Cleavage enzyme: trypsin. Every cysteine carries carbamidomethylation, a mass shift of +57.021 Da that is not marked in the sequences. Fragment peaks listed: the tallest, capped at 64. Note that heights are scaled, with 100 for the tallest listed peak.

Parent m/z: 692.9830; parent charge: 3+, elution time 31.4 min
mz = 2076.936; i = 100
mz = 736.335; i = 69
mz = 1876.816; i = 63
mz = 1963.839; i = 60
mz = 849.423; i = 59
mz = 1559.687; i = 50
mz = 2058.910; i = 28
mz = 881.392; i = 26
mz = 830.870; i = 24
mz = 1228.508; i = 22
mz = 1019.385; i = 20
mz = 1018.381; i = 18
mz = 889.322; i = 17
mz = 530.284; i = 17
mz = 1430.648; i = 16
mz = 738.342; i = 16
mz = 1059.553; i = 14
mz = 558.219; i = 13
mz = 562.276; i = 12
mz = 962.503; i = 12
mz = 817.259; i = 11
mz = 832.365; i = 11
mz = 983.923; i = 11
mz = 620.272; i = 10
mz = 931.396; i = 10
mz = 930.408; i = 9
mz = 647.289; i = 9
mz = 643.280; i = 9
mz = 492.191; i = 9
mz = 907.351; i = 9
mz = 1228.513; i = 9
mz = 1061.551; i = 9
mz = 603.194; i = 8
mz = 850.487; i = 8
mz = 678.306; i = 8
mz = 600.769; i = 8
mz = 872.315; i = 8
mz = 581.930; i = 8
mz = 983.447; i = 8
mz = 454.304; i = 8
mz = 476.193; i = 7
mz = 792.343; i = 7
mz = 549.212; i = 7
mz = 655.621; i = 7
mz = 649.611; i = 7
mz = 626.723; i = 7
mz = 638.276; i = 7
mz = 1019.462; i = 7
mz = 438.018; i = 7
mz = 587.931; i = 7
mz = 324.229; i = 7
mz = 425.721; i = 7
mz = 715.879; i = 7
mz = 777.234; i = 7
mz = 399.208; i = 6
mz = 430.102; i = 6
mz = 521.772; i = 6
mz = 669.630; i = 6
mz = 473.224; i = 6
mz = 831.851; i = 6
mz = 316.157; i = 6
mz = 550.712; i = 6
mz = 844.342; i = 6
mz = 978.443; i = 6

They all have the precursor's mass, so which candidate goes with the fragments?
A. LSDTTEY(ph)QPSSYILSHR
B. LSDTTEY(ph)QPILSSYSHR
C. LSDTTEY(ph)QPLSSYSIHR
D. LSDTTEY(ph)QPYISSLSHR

B
Compare the matched b and y ions: 12 for A, 16 for B, 13 for C and 12 for D.

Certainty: very strong, 99%
Fragment annotation: 324.229 = int(PIL); 399.208 = y3; 521.772 = y9-NH3++; 530.284 = y9++; 562.276 = y4; 587.931 = y14+++; 647.289 = b6; 736.335 = y6; 830.870 = y13++; 849.423 = y7; 872.315 = b7-H2O; 881.392 = y14++; 930.408 = y15-NH3++; 962.503 = y8; 1018.381 = b8; 1019.385 = b8 M+1; 1059.553 = y9; 1228.513 = b10; 1430.648 = y11; 1559.687 = y12; 1876.816 = y15; 1963.839 = y16; 2076.936 = precursor